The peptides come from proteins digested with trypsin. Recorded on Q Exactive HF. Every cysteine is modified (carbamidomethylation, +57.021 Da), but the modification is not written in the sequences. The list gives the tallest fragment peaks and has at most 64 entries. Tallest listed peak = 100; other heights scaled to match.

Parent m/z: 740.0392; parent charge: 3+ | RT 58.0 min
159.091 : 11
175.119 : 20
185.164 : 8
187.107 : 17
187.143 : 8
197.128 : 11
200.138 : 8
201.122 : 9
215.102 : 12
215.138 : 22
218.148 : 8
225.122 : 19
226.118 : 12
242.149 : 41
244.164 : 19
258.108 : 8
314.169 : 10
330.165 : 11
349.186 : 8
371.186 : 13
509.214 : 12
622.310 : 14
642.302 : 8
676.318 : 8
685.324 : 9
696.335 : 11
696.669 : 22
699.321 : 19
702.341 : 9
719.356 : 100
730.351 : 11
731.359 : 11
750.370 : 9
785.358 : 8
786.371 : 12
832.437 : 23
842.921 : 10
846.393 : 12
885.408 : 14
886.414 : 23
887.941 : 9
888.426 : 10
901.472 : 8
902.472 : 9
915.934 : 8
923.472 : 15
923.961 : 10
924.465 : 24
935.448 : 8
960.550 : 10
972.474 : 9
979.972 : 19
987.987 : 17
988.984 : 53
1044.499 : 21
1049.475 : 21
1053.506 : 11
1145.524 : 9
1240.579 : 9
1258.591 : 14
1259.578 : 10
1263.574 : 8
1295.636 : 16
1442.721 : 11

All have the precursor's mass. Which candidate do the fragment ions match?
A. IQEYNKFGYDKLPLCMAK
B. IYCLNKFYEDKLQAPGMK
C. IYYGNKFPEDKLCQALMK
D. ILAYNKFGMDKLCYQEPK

A fits best. Tally of matched b and y ions: 18 for A, 0 for B, 1 for C and 4 for D.

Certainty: 99%
Peak assignments: 719.356 = y6, 988.984 = y16^2, 242.149 = b2, 924.465 = y15^2, 832.437 = y7, 1044.499 = y17-NH3^2, 225.122 = b2-NH3, 979.972 = y16-H2O^2, 1295.636 = y11, 923.472 = b7, 1258.591 = b10, 622.310 = y5, 371.186 = b3, 509.214 = y4, 1442.721 = y12, 960.550 = y8, 842.921 = y14^2, 685.324 = b11-NH3^2, 750.370 = b12^2, 201.122 = y2-NH3, 702.341 = y6-NH3, 1240.579 = b10-H2O, 200.138 = y2-H2O, 218.148 = y2, 349.186 = y3, 258.108 = int. QE, 915.934 = y15-NH3^2, 935.448 = b15^2